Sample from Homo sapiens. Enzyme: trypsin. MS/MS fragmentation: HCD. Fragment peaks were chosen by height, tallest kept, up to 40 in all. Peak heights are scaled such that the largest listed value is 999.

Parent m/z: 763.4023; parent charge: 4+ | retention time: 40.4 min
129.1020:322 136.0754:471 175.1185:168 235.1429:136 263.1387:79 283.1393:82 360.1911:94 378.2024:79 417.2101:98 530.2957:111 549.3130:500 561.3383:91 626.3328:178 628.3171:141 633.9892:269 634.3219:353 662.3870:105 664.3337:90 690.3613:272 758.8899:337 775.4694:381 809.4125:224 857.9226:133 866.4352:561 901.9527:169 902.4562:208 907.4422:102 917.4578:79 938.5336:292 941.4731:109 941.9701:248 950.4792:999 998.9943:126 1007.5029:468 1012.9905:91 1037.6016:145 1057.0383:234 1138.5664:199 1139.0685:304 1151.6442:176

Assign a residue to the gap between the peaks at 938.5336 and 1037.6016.
Subtraction gives 99.0680, which matches the residue mass of valine (V) (99.0684).

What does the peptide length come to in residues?
Peptide length = 27 residues.

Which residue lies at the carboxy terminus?
R = arginine.

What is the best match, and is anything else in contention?
KVGLYTIYVNPANTHQFAVGGRDQFVR (99%)

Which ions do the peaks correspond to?
175.1185 -> y1; 549.3130 -> y4; 664.3337 -> y5; 626.3328 -> y11²⁺; 690.3613 -> y12²⁺; 758.8899 -> y13²⁺; 809.4125 -> y14²⁺; 866.4352 -> y15²⁺; 901.9527 -> y16²⁺; 950.4792 -> y17²⁺; 633.9892 -> y17³⁺; 1007.5029 -> y18²⁺; 1057.0383 -> y19²⁺; 1138.5664 -> y20²⁺; 561.3383 -> b5; 662.3870 -> b6; 775.4694 -> b7; 938.5336 -> b8; 1037.6016 -> b9; 1151.6442 -> b10; 917.4578 -> y8-NH3; 857.9226 -> y15-NH3²⁺; 941.4731 -> y17-H2O²⁺; 941.9701 -> y17-NH3²⁺; 998.9943 -> y18-NH3²⁺; 235.1429 -> internal-YV-CO; 263.1387 -> internal-YV; 283.1393 -> internal-NPA; 360.1911 -> internal-LYT-H2O; 378.2024 -> internal-LYT; 136.0754 -> imm. Y; 634.3219 -> y17³⁺ 13C; 902.4562 -> y16²⁺ 13C; 1139.0685 -> y20²⁺ 13C

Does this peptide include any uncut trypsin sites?
Cleavage was missed after K1 and R22, for a total of 2.

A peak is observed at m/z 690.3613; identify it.
The peak at m/z 690.3613 comes from y12²⁺, that is, the last 12 residues (QFAVGGRDQFVR), charge 2+.

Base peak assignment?
The peak at m/z 950.4792 belongs to y17²⁺, i.e. the last 17 residues (PANTHQFAVGGRDQFVR), charge 2+.